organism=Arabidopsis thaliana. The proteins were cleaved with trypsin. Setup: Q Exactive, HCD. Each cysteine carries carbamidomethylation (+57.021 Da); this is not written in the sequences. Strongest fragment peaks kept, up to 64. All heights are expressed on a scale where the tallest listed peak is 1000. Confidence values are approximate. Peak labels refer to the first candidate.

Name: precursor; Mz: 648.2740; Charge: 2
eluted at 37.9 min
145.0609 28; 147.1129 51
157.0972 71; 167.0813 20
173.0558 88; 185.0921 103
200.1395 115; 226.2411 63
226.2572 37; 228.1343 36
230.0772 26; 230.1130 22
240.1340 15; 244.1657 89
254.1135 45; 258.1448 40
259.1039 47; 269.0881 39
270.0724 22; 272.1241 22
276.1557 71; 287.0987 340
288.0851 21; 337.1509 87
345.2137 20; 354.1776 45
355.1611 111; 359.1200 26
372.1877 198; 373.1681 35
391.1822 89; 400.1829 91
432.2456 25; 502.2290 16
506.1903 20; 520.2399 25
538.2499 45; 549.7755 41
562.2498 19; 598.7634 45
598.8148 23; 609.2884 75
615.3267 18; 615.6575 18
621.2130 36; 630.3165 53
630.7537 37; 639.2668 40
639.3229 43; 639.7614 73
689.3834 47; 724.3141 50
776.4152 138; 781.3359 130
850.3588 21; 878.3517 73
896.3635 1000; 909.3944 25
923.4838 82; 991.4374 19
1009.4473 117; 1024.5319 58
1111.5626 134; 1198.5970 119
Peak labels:
145.0609,a2+
147.1129,y1+
173.0558,b2+
200.1395,NI-CO internal
228.1343,NI internal
230.0772,DN internal
258.1448,y2-H2O+
259.1039,a3+
269.0881,b3-H2O+
270.0724,b3-NH3+
276.1557,y2+
287.0987,b3+
288.0851,N[Deamidated]GD internal
359.1200,N[Deamidated]GDA internal
372.1877,a4+
373.1681,y3-H2O+
391.1822,y3+
400.1829,b4+
520.2399,y4-H2O+
538.2499,y4+
562.2498,y10++
609.2884,y5+
639.2668,prec-H2O++
639.7614,prec-NH3++
724.3141,y6+
781.3359,y7+
878.3517,y8-H2O+
896.3635,y8+
991.4374,y9-H2O+
1009.4473,y9+
Possible sequences:
1. GDNIN[Deamidated]GDAFDEK: 0.99
Chemical formula: C53H78N14O24
Theoretical neutral mass: 1294.5313 Da
Mass error: +1.6 ppm
Bonds covered: 10 of 11
Residues whose order the peaks leave open: G1-D2